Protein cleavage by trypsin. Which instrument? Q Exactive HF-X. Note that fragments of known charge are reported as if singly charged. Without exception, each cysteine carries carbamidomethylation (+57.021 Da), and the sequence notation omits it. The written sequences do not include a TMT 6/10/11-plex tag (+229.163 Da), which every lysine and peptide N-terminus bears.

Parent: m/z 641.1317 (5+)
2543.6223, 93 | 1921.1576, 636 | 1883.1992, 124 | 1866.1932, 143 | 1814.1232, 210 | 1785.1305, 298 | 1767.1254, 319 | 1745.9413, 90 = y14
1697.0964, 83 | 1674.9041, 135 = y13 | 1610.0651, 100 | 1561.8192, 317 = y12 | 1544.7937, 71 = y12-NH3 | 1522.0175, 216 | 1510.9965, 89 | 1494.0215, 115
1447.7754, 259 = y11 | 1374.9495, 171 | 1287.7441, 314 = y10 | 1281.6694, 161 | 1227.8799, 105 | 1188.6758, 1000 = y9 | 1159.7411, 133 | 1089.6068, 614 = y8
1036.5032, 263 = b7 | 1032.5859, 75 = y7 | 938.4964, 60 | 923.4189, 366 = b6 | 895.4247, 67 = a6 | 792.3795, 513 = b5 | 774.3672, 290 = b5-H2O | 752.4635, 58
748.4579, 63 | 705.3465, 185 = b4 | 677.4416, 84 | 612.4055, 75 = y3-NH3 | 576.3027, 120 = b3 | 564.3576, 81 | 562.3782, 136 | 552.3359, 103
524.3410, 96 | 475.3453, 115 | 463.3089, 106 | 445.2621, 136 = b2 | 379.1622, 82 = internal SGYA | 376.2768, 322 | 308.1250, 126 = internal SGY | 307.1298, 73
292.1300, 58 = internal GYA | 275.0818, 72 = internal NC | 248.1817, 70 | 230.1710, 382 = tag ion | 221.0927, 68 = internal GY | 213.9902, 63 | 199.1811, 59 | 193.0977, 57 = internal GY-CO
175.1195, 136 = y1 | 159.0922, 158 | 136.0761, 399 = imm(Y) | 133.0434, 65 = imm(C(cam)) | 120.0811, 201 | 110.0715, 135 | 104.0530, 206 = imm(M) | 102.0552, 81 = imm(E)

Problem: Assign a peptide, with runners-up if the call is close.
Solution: SQMESMLISGYALNCVVGSQGMPKR
Certainty: near certain

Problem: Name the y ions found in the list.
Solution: y1, y7, y8, y9, y10, y11, y12, y13 and y14.